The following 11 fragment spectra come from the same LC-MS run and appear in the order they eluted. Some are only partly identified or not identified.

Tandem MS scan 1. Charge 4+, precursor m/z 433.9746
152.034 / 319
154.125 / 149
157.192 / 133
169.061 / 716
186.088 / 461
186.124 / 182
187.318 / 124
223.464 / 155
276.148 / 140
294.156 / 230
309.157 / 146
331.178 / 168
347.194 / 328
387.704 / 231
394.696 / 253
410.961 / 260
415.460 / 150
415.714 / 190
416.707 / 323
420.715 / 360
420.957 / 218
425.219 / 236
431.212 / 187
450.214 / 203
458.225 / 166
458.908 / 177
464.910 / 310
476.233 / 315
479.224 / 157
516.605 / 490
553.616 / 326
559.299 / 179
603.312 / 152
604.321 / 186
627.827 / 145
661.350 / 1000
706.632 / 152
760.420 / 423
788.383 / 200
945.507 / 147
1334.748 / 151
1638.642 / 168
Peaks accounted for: 661.350 (y6+); 169.061 (b2-NH3+); 516.605 (y15+++); 186.088 (b2+); 760.420 (y7+); 347.194 (y3+); 476.233 (y4+); 394.696 (b8++); 387.704 (y15++++); 294.156 (y5-NH3++); 788.383 (b8+); 604.321 (y5+); 186.124 (int(GK)); 559.299 (y11++); 331.178 (y6++); 458.225 (y4-H2O+); 945.507 (y9+); 627.827 (y12++)
Ranked matches: {"GQGVHHTAGQVGKEAEK": 0.99}
Order not shown by the fragments: G1-Q2, G3-H5, T7-A8, G9-Q10, A15-K17

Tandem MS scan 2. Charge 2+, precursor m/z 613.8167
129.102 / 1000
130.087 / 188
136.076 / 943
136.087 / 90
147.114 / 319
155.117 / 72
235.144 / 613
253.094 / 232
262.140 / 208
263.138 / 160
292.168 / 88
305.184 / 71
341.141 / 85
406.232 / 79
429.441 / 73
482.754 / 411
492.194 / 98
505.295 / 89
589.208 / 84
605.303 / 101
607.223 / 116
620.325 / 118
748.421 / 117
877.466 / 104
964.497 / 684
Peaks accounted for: 129.102 (y1-H2O+); 136.076 (Imm-Y); 964.497 (y9+); 235.144 (a2+); 482.754 (y9++); 147.114 (y1+); 130.087 (y1-NH3+); 263.138 (b2+); 620.325 (y6+); 748.421 (y7+); 877.466 (y8+); 605.303 (p-NH3++); 505.295 (y5+); 406.232 (y4+); 305.184 (y3+)
Ranked matches: {"YVSEKDVTSAK": 0.99}
Order not shown by the fragments: Y1-V2, S9-A10

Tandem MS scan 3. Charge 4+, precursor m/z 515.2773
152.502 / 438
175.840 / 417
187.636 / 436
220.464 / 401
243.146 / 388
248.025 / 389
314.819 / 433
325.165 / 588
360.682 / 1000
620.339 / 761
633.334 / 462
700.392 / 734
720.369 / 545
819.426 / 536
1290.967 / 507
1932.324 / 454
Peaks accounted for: 360.682 (b6++); 620.339 (y11++); 700.392 (y6+); 325.165 (b5++); 720.369 (b6+); 819.426 (b7+)
Ranked matches: {"HVFQHAVPQEGKPITNQK": 0.60}

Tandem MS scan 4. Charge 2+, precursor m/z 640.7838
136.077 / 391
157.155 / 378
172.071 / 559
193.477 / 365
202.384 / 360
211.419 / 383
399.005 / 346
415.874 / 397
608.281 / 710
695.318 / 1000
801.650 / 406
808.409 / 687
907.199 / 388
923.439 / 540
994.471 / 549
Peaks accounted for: 695.318 (y7+); 608.281 (y6+); 808.409 (y8+); 172.071 (b2+); 994.471 (y10+); 923.439 (y9+)
Ranked matches: {"NGDADLSGMTGSR": 0.99}
Order not shown by the fragments: N1-G2, G8-R13

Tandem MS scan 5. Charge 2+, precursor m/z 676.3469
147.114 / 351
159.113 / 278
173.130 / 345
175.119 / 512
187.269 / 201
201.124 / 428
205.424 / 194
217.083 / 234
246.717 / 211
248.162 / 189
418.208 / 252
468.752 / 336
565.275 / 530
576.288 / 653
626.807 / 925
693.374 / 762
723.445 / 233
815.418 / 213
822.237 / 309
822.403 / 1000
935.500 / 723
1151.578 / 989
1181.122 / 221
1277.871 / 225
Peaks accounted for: 822.403 (y6+); 1151.578 (y9+); 626.807 (y10++); 693.374 (y5+); 935.500 (y7+); 576.288 (y9++); 565.275 (y4+); 175.119 (y1+); 201.124 (b2+); 173.130 (a2+); 418.208 (y3+); 217.083 (int(SE))
Ranked matches: {"VTSELEKFQDR": 0.99}
Order not shown by the fragments: S3-E4, Q9-D10

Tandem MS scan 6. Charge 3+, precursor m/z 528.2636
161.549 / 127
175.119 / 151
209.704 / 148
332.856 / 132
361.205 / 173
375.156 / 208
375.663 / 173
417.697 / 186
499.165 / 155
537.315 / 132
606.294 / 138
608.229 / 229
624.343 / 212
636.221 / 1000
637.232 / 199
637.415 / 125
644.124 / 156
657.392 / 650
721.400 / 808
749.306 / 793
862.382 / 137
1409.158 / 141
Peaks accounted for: 636.221 (b5+); 721.400 (y6+); 749.306 (b6+); 657.392 (y6-CH4SO+); 608.229 (a5+); 624.343 (y5+); 375.156 (b6++); 361.205 (y6++); 499.165 (b4+); 862.382 (b7+)
Ranked matches: {"DDHMHLIPTM[Oxidation]TKK": 0.90}
Order not shown by the fragments: D1-M4, T9-K13

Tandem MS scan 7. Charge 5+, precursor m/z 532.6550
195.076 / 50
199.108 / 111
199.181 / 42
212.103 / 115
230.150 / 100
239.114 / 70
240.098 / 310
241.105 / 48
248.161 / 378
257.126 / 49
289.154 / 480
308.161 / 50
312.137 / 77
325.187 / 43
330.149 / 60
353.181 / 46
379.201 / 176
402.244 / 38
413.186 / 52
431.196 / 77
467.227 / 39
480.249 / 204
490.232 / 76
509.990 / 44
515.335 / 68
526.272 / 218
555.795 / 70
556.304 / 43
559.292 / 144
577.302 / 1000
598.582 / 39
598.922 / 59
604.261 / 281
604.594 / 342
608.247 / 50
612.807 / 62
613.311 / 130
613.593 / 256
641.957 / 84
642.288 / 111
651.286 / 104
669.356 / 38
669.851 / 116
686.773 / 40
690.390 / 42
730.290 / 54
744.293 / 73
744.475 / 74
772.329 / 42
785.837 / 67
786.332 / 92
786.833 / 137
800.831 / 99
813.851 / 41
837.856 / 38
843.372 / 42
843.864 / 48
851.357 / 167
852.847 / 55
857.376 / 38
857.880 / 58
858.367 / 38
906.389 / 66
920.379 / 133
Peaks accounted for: 577.302 (y5+); 289.154 (y5++); 248.161 (y2+); 240.098 (b2-NH3+); 480.249 (y4+); 379.201 (y3+); 851.357 (b15-H2O++); 559.292 (y5-H2O+); 786.833 (b14++); 920.379 (b16-NH3++); 199.108 (int(PT)); 230.150 (y2-H2O+); 431.196 (int(PTMT)); 312.137 (int(PTM-H2O)); 239.114 (b2-H2O+); 612.807 (y10++); 330.149 (int(PTM)); 257.126 (b2+); 353.181 (b3-NH3+); 690.390 (y6+); 467.227 (b4-H2O+); 858.367 (b8-NH3+); 402.244 (y7++); 857.376 (b8-H2O+)
Ranked matches: {"QQLDSCVTKCVDDHM[Oxidation]HLIPTMTK": 0.90}
Order not shown by the fragments: L3-D13, M15-H16, T22-K23

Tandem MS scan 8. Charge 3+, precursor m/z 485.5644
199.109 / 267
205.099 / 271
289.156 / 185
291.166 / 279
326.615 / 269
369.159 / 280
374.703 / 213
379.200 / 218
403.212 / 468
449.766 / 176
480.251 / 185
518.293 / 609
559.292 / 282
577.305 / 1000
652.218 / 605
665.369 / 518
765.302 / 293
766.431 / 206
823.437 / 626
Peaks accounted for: 577.305 (y5+); 652.218 (b5+); 765.302 (b6+); 559.292 (y5-H2O+); 326.615 (b5++); 199.109 (int(PT)); 379.200 (y3+); 289.156 (y5++); 480.251 (y4+)
Ranked matches: {"DDHM[Oxidation]HLIPTMTK": 0.90}
Order not shown by the fragments: D1-H5, M10-K12

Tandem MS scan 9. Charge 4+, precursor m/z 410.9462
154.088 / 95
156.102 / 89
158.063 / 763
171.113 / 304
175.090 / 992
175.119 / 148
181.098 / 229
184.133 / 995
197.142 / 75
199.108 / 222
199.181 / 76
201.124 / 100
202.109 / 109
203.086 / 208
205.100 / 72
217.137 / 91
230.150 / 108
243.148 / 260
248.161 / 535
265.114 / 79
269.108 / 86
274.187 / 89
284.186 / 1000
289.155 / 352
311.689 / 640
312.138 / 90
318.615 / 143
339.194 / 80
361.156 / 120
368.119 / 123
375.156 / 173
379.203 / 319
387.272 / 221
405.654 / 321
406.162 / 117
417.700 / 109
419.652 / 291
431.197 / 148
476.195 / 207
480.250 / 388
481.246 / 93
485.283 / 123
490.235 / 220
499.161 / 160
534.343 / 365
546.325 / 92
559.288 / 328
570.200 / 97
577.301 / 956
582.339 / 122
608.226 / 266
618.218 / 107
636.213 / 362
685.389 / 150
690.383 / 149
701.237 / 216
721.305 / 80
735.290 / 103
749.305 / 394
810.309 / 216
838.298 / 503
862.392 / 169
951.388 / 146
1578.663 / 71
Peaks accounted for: 175.090 (a2+); 577.301 (y5+); 248.161 (y2+); 838.298 (b7+); 480.250 (y4+); 289.155 (y5++); 559.288 (y5-H2O+); 379.203 (y3+); 419.652 (b7++); 181.098 (y3-H2O++); 810.309 (a7+); 701.237 (b6+); 203.086 (b2+); 476.195 (b8++); 499.161 (int(DDHM)); 690.383 (y6+); 431.197 (int(PTMT)); 951.388 (b8+); 368.119 (int(DDH)); 230.150 (y2-H2O+); 570.200 (b5+)
Ranked matches: {"CVDDHMHLIPTMTK": 0.99}
Order not shown by the fragments: C1-V2, D3-H5, T13-K14

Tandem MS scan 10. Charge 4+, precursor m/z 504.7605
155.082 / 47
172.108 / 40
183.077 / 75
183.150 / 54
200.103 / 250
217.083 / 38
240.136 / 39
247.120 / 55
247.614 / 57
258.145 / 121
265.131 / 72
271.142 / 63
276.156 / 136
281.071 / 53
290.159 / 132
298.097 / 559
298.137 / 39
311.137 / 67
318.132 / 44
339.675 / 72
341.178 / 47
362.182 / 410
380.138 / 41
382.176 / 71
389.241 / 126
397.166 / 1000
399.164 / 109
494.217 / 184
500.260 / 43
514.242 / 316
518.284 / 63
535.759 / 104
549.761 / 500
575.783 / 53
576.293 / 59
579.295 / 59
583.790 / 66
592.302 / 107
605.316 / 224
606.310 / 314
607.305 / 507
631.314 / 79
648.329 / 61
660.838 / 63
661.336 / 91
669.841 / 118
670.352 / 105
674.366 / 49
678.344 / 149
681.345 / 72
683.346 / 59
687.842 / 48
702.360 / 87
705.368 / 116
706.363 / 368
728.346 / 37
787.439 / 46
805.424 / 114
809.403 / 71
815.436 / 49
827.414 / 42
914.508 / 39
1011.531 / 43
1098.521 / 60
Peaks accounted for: no ion series assigned
Ranked matches: not identified

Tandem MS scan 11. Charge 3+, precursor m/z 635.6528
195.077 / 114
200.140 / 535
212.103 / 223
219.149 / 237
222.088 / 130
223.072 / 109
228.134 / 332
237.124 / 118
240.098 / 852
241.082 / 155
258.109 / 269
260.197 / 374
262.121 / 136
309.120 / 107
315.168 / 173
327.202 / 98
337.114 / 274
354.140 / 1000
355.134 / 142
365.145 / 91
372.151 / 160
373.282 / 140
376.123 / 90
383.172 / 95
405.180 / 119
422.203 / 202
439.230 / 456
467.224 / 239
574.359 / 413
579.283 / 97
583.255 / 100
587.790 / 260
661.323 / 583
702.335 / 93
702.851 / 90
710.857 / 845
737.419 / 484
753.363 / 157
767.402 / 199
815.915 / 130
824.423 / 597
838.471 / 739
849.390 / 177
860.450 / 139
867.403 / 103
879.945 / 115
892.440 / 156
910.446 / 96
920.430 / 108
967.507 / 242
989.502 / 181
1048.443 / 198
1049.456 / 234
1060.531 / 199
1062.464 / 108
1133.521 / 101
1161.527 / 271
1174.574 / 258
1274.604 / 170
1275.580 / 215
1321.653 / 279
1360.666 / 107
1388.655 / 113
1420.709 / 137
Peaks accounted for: 354.140 (b3-H2O+); 240.098 (b2-H2O+); 710.857 (y12++); 838.471 (y7+); 824.423 (y14++); 661.323 (y11++); 200.140 (int(NI-CO)); 737.419 (y6+); 574.359 (y5+); 260.197 (y2+); 228.134 (int(NI)); 1321.653 (y11+); 337.114 (int(NAE[Cation:Na])); 258.109 (b2+); 587.790 (y10++); 1174.574 (y10+); 467.224 (b4-H2O+); 1049.456 (b9-H2O+); 1060.531 (y9+); 767.402 (y13++); 989.502 (y8+); 315.168 (int(SNL)); 372.151 (b3+); 241.082 (b2-NH3+); 373.282 (y3+); 1420.709 (y12+); 262.121 (int(FN)); 815.915 (y14-NH3++); 879.945 (y15-NH3++); 327.202 (int(NIV)); 579.283 (y10-NH3++); 365.145 (int(YSN))
Ranked matches: {"EQNIVFNAETYSNLIK, carrying a sodium ion in place of a proton (+21.982 Da) at an undetermined site": 0.90}

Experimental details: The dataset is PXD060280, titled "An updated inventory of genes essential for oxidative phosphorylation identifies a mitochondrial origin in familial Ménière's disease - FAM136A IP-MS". The sample analysed here came from Homo sapiens. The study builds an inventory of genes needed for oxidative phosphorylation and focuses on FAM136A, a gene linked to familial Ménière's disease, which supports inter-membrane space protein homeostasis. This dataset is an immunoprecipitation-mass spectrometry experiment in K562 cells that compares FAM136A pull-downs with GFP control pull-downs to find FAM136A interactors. Proteins were proteolysed with trypsin. Instrument used: Orbitrap Exploris 480. Fragmentation used: HCD.